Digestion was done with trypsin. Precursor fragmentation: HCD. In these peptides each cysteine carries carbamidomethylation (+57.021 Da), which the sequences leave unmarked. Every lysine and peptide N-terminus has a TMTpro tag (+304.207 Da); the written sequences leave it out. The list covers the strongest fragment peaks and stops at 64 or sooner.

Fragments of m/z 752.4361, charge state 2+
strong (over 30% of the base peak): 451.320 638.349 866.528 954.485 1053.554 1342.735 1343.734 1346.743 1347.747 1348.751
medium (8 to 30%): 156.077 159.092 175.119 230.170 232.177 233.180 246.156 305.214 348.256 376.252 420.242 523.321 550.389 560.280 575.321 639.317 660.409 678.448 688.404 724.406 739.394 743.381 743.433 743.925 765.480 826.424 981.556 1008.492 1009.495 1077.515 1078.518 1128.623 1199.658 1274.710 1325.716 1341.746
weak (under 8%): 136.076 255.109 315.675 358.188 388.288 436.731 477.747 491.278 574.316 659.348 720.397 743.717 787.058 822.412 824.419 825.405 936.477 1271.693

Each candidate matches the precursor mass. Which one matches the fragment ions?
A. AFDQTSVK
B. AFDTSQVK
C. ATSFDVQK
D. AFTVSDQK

AFDTSQVK, listed as B.

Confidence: confident
Fragment matches: tag ion 305.214 | a1 348.256 | b1 376.252 | y1 451.320 | y6^2 491.278 | b2 523.321 | y2 550.389 | b3 638.349 | y3 678.448 | b4 739.394 | parent-H2O^2 743.433 | parent-NH3^2 743.925 | y4 765.480 | b5 826.424 | y5 866.528 | b6-H2O 936.477 | b6 954.485 | y6 981.556 | b7 1053.554 | y7 1128.623